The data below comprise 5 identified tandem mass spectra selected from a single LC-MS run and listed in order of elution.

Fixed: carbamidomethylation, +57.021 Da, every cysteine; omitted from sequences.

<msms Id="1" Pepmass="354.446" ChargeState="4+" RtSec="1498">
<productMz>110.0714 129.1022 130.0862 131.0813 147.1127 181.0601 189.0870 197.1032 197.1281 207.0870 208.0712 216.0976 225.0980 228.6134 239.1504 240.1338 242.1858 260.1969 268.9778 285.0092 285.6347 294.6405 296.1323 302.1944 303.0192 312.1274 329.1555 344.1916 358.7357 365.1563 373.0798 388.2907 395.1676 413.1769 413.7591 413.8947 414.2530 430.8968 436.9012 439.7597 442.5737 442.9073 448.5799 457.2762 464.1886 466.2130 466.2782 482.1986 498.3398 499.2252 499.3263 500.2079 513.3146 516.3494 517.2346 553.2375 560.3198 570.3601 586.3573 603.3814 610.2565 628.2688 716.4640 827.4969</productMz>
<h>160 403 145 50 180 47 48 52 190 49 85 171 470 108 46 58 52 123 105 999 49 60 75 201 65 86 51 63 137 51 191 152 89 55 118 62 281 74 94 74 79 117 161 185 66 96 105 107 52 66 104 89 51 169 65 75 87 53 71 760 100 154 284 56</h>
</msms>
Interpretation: ASHSTSQLSQKLK
P(correct): 99%
Modified residues: none; Molecular formula: C59H103N19O21; Cleavages seen: 9 of 12
Assignments: 603.3814 (y5), 225.0980 (int. SH), 129.1022 (y1-H2O), 716.4640 (y6), 414.2530 (y7-NH3 2+), 302.1944 (y5 2+), 457.2762 (y8-H2O 2+), 147.1127 (y1), 216.0976 (int. SQ), 516.3494 (y4), 448.5799 (y12 3+), 110.0714 (imm. H), 388.2907 (y3), 130.0862 (y1-NH3), 358.7357 (y6 2+), 260.1969 (y2), 413.7591 (y7-H2O 2+), 466.2782 (y8 2+), 499.3263 (y4-NH3), 560.3198 (y10 2+), 312.1274 (int. SHS), 296.1323 (b3), 553.2375 (b6-H2O), 586.3573 (y5-NH3), 344.1916 (int. SQK), 827.4969 (y7-NH3), 413.1769 (int. SHST), 242.1858 (y2-H2O), 498.3398 (y4-H2O), 197.1032 (int. SH-CO), 365.1563 (b4-H2O), 131.0813 (a2), 207.0870 (int. SH-H2O), 189.0870 (int. ST)

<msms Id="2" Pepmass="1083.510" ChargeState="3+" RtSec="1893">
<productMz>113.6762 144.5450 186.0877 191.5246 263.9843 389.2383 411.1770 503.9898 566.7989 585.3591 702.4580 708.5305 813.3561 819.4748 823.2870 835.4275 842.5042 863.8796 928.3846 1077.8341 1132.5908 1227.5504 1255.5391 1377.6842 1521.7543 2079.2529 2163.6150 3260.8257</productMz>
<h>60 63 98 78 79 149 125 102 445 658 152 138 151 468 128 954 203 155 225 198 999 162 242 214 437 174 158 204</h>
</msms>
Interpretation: GSGFGHNGVDGNGVGQSQAGSGSTPSEPHPVLEK picked at isotope +1
P(correct): 90%
Modified residues: none; Molecular formula: C135H207N43O51; Cleavages seen: 9 of 33
Assignments: 1132.5908 (y10), 585.3591 (y5), 819.4748 (y7), 566.7989 (y10 2+), 1521.7543 (y15), 1255.5391 (b14), 928.3846 (b10), 1377.6842 (y13), 1227.5504 (a14), 863.8796 (b19 2+), 813.3561 (b9), 389.2383 (y3), 186.0877 (int. GQ)

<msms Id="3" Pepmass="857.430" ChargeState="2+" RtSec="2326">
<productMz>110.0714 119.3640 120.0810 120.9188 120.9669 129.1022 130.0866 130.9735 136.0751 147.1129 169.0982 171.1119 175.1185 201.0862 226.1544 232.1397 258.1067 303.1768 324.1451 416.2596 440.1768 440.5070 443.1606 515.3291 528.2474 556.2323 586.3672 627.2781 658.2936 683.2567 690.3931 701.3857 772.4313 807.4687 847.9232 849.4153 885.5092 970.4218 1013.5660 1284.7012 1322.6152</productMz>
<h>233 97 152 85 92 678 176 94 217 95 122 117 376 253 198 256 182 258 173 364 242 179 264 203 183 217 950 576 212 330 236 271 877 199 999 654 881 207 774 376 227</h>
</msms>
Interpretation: QEAENQQLADAVLAGR picked at isotope +1
P(correct): 85%
Lower-ranked matches: other 15%
Modified residues: none; Molecular formula: C70H117N23O27; Cleavages seen: 11 of 15
Assignments: 847.9232 (p-H2O 2+), 586.3672 (y6), 885.5092 (y9), 772.4313 (y8), 1013.5660 (y10), 175.1185 (y1), 416.2596 (y4), 683.2567 (b6-NH3), 701.3857 (y7), 303.1768 (y3), 232.1397 (y2), 201.0862 (int. EA), 440.1768 (b4-H2O), 515.3291 (y5), 258.1067 (b2), 171.1119 (int. AV)

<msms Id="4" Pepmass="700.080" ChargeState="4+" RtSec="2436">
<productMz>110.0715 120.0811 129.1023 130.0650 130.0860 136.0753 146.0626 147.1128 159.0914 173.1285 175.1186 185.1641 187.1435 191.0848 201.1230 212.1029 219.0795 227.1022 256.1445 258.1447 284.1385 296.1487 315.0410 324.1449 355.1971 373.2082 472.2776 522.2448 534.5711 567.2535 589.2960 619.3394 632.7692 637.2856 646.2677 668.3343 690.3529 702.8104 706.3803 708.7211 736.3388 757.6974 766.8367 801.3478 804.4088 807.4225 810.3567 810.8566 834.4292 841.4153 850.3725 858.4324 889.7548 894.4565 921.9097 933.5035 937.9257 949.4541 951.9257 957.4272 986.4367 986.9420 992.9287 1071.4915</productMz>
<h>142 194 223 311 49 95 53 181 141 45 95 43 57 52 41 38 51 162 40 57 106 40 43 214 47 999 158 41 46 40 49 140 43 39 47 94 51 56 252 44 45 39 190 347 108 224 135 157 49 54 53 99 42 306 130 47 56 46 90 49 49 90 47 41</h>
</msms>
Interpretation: MSSEMHSLHNHLQSPWSTSFVPEK picked at isotope +1
P(correct): 90%
Modified residues: none; Molecular formula: C122H182N34O38S2; Cleavages seen: 12 of 23
Assignments: 373.2082 (y3), 801.3478 (b14-H2O 2+), 894.4565 (y8), 706.3803 (y6), 807.4225 (y7), 129.1023 (y1-H2O), 120.0811 (imm. F), 766.8367 (b13 2+), 147.1128 (y1), 227.1022 (int. PE), 472.2776 (y4), 810.8566 (b14 2+ iso1), 110.0715 (imm. H), 159.0914 (imm. W), 619.3394 (y5), 810.3567 (b14 2+), 284.1385 (int. PW), 986.9420 (b17-H2O 2+ iso1), 951.9257 (b16 2+), 258.1447 (y2-H2O), 702.8104 (b12 2+), 850.3725 (b15-NH3 2+), 191.0848 (a2), 219.0795 (b2), 589.2960 (y10 2+), 986.4367 (b17-H2O 2+), 130.0860 (y1-NH3), 355.1971 (y3-H2O), 646.2677 (b11 2+), 173.1285 (int. SL-CO), 201.1230 (int. SL), 256.1445 (int. PW-CO)

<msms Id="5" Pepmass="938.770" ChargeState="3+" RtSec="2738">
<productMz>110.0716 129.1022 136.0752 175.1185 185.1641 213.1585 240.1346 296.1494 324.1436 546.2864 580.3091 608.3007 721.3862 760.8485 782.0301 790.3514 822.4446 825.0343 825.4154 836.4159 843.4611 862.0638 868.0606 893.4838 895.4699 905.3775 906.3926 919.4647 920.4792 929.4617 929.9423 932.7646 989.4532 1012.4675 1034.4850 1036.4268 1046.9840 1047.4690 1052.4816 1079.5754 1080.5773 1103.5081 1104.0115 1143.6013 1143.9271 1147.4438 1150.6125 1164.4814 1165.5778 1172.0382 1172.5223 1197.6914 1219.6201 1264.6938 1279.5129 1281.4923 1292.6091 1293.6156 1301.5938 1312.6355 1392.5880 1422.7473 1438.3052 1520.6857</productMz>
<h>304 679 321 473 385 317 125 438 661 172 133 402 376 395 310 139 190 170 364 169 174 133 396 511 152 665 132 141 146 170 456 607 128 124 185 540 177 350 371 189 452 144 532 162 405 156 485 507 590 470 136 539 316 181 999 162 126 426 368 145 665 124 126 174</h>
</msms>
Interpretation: LVEEHLDSEIQKLDQMDEDELER picked at isotope +1
P(correct): 90%
Modified residues: none; Molecular formula: C117H189N31O47S; Cleavages seen: 16 of 22
Assignments: 1279.5129 (y10), 1392.5880 (y11), 905.3775 (y7), 932.7646 (p-NH3 3+), 1165.5778 (b10), 1036.4268 (y8), 1104.0115 (y18 2+ iso1), 1164.4814 (y9), 175.1185 (y1), 1172.0382 (y19 2+), 1293.6156 (b11), 608.3007 (b5), 760.8485 (y12 2+), 185.1641 (a2), 721.3862 (b6), 1052.4816 (b9), 825.4154 (b14 2+), 213.1585 (b2), 110.0716 (imm. H), 1034.4850 (b9-H2O), 1046.9840 (y17 2+), 1520.6857 (y12), 546.2864 (y4), 836.4159 (b7), 1147.4438 (y9-NH3), 1103.5081 (y18 2+), 790.3514 (y6), 580.3091 (a5), 989.4532 (y16 2+), 1012.4675 (b17 2+)

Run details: Organism(s): Homo sapiens. Digestion: trypsin. Which fragmentation method? HCD.